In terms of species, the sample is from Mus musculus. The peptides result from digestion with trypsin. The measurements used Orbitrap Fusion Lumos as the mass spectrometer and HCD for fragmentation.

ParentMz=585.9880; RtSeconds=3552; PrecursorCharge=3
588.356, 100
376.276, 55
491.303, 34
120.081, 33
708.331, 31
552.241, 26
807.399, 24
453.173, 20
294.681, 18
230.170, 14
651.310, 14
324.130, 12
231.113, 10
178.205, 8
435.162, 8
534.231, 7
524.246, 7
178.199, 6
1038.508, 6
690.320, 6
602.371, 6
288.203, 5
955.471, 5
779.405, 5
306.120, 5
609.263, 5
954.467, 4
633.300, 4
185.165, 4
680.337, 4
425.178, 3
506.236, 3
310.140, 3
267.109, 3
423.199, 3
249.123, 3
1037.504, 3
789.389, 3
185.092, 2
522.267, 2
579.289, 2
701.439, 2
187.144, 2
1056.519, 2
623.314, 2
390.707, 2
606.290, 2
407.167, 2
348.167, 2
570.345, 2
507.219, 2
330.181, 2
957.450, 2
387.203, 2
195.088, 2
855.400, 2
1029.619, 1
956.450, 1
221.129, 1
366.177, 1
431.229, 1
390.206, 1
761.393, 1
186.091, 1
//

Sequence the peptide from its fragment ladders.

Charge 3+ and m/z 585.9880 put the neutral mass of the precursor at 1754.942 Da.

From a start of water plus a proton (19.018), the y ions read from the C-terminal end:
y1 376.276: +357.258 = K(+229.16)
y2 491.303: +115.027 = D
y3 588.356: +97.053 = P
y4 701.439: +113.083 = L/I
Remaining mass between the last y ion and MH+: 1054.51 = residues left unassigned

From the N-terminus, the b series, with one proton (1.007) as its origin:
b(n) 324.130: +323.123 = possibly H + W
b(n) 453.173: +129.043 = E
b(n) 552.241: +99.068 = V
b(n) 651.310: +99.069 = V
b(n) 708.331: +57.021 = G
b(n) 807.399: +99.068 = V
b(n) 954.467: +147.068 = F

Across the two ladders, b 954.467 to the complement of y 701.439: 101.05 = T

These steps get as far as {323.123}EVVGVFTLPDK[TMT6plex], leaving the gaps open. L stands for leucine or isoleucine, which have the same mass.

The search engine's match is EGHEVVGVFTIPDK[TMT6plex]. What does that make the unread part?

EGH accounts for the 323.123 gap (calc. 323.123).
Whole peptide: calculated 1754.941 Da, measured 1754.942.

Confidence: 0.99
Annotation:
- 376.276: y1+
- 491.303: y2+
- 588.356: y3+
- 294.681: y3++
- 701.439: y4+
- 324.130: b3+
- 453.173: b4+
- 552.241: b5+
- 651.310: b6+
- 708.331: b7+
- 807.399: b8+
- 954.467: b9+
- 570.345: y3-H2O+
- 306.120: b3-H2O+
- 435.162: b4-H2O+
- 534.231: b5-H2O+
- 633.300: b6-H2O+
- 690.320: b7-H2O+
- 789.389: b8-H2O+
- 1037.504: b10-H2O+
- 425.178: a4+
- 524.246: a5+
- 623.314: a6+
- 680.337: a7+
- 779.405: a8+
- 195.088: int(GH)
- 221.129: int(FT-CO)
- 231.113: int(FT-H2O)
- 249.123: int(FT)
- 267.109: int(HE)
- 348.167: int(HEV-H2O)
- 366.177: int(HEV)
- 423.199: int(GHEV)
- 120.081: Imm-F
- 230.170: whole tag